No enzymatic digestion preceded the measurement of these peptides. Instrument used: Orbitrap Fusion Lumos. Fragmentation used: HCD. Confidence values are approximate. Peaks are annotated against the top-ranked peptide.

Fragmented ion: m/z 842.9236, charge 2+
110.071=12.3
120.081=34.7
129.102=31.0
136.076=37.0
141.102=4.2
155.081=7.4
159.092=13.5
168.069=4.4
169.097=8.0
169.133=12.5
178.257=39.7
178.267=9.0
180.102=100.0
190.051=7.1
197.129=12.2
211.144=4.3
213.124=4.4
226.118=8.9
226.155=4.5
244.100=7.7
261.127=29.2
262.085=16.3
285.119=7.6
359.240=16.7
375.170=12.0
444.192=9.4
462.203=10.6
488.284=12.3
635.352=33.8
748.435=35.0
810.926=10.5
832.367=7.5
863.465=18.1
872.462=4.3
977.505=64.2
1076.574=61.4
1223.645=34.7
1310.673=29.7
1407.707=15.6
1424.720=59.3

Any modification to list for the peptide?
Yes, the peptide is modified: oxidation on M2.

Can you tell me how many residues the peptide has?
Peptide length = 14 residues.

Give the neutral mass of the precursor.
The m/z less the proton mass (1.00728), all multiplied by 2, is 1683.833 Da.

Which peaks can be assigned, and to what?
y(3) +RIA = 359.240 | y(4) +E = 488.284 | y(5) +F = 635.352 | y(6) +I = 748.435 | y(7) +D = 863.465 | y(8) +N = 977.505 | y(9) +V = 1076.574 | y(10) +F = 1223.645 | y(11) +S = 1310.673 | y(12) +N = 1424.720 | b(2) +IM(+15.99) = 261.127 | b(3) +N = 375.170 | b(4) +S = 462.203 | b(2)-CH4SO = 197.129 | b(4)-H2O = 444.192 | p-CH4SO²⁺ = 810.926 | internal M(+15.99)N = 262.085 | Imm-F = 120.081

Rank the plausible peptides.
1) IM(+15.99)NSFVNDIFERIA - 0.99

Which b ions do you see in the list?
b2, b3 and b4.